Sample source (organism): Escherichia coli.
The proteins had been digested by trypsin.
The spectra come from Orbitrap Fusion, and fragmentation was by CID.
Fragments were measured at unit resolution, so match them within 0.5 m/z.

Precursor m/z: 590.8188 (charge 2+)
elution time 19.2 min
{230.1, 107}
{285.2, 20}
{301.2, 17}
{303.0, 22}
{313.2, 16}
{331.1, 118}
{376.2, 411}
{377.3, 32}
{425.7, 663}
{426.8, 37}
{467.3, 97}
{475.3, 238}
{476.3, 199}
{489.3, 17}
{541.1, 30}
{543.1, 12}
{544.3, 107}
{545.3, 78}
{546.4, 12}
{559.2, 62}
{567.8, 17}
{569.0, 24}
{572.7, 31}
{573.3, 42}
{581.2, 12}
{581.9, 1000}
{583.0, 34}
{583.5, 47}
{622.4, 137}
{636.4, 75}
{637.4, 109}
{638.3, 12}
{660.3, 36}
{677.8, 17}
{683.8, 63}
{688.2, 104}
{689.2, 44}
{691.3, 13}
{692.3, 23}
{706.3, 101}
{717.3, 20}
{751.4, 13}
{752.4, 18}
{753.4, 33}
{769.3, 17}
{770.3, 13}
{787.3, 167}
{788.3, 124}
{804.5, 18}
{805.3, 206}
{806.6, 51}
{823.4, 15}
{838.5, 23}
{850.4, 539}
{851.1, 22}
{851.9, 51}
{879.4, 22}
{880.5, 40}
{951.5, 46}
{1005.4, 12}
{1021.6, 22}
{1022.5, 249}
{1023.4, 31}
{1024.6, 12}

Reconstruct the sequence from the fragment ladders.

Taking the precursor at m/z 590.8188 with its charge of 2+, we get a neutral mass of 1179.623 Da.

The y ions, taken from the C-terminus, build up from water plus a proton (19.018):
y1 376.2: +357.2 = K(+229.16)
y2 475.3: +99.1 = V
y3 622.4: +147.1 = F
y4 753.4: +131.0 = M
y5 850.4: +97.0 = P
y6 951.5: +101.1 = T
Delta mass, final y ion to intact peptide (MH+): 229.1 = tentatively D + N, or Q + T, order unknown

Start at 1.007 (a proton) and follow the b series from the N-terminus:
b2 230.1: +229.1 = tentatively D + N, or Q + T, order unknown
b3 331.1: +101.0 = T
b5 559.2: +228.1 = tentatively D + L/I, or E + V, or M + P, or N + N, order unknown
b6 706.3: +147.1 = F
b7 805.3: +99.0 = V
Delta mass, final b ion to full peptide (MH+ minus water): 357.3 = K(+229.16)

Putting the steps together: <229.1>TPMFVK[TMT6plex]. This is not a full sequence.

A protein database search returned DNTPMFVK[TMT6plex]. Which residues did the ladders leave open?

229.1 = DN (calculated 229.070)
Total: 1179.616 Da calculated, 1179.623 Da from the precursor.

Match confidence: 99%
Annotation:
mz,ion
581.9,precursor-H2O++
425.7,y5++
850.4,y5
376.2,y1
475.3,y2
805.3,b7
787.3,b7-H2O
622.4,y3
331.1,b3
230.1,b2
688.2,b6-H2O
706.3,b6
467.3,y6-H2O++
559.2,b5
951.5,y6
753.4,y4
541.1,b5-H2O